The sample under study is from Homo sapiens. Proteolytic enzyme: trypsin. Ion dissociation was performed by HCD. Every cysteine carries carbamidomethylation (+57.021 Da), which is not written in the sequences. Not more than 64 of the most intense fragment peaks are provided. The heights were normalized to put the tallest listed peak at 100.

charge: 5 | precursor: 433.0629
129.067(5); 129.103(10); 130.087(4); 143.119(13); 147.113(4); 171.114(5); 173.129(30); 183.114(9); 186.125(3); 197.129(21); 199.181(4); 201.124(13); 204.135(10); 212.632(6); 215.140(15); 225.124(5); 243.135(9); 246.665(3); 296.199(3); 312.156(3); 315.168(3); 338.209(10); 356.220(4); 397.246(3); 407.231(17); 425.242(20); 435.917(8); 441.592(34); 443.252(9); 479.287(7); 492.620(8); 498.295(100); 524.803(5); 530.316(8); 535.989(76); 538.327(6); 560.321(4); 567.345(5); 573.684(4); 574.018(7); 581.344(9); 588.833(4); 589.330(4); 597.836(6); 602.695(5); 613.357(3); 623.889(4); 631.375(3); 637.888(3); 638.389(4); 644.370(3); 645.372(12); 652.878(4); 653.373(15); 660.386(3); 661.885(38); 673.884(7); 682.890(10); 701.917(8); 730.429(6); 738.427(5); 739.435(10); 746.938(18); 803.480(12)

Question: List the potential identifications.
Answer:
1. EILSILGLPHRPRPHLQGK (0.99)

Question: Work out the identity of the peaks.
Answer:
- 498.295: y13³⁺
- 535.989: y14³⁺
- 661.885: y11²⁺
- 441.592: y11³⁺
- 173.129: internal LS-CO
- 425.242: b4-H2O
- 746.938: y13²⁺
- 215.140: a2
- 653.373: y11-NH3²⁺
- 201.124: internal LS
- 143.119: internal LG-CO
- 803.480: y14²⁺
- 204.135: y2
- 338.209: b3-H2O
- 129.103: y1-H2O
- 443.252: b4
- 243.135: b2
- 183.114: internal LS-H2O
- 479.287: y12³⁺
- 574.018: y15³⁺ M+1
- 538.327: b5-H2O
- 602.695: y16³⁺
- 171.114: internal LG
- 225.124: b2-H2O
- 738.427: y13-NH3²⁺
- 147.113: y1
- 573.684: y15³⁺
- 356.220: b3
- 130.087: y1-NH3
- 613.357: y10²⁺
- 315.168: y3-NH3
- 186.125: y2-H2O